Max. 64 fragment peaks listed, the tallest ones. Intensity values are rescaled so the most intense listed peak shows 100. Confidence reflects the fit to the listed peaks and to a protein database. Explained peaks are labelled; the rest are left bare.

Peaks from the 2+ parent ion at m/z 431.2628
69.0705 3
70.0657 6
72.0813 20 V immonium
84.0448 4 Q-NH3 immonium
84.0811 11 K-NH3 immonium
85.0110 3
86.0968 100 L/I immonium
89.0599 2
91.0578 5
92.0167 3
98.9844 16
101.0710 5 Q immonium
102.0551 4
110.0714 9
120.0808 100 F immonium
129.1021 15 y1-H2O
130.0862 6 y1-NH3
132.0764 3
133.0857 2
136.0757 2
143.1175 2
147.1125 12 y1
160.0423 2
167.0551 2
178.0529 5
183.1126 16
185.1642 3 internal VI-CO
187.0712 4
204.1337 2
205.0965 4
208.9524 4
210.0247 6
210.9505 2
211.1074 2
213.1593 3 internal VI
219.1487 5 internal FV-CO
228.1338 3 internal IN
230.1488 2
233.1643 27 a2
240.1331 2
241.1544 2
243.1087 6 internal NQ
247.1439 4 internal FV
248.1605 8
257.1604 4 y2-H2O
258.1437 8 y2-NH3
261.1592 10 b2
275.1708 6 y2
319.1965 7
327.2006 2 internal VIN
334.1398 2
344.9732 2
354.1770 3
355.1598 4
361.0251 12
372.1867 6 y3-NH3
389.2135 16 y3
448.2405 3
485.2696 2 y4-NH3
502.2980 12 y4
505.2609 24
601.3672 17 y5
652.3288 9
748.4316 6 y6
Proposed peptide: IFVINQK
Conf.: high, 99%
Elemental formula: C41H68N10O10
Calculated mass: 860.5120 Da
Backbone bonds with an ion: 6 of 6
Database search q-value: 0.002
From protein: Desmoglein-1 (DSG1, Q02413)
Residues: 99-105
Taxon: Homo sapiens
Neutral mass: 860.511 Da
Cleavage: one end was not made by the enzyme

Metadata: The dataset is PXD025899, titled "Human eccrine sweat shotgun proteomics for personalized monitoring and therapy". The sample originates from Homo sapiens. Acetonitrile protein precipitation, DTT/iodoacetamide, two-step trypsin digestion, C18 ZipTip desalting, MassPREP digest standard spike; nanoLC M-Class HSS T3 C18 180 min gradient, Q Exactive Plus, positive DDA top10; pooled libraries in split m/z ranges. Sample conditions: material: eccrine sweat; clinical group: healthy. The protein sample was treated with trypsin for digestion. These spectra were measured on Q Exactive Plus. The peak lists were processed by MaxQuant, which moves fragments of known charge to their 1+ m/z.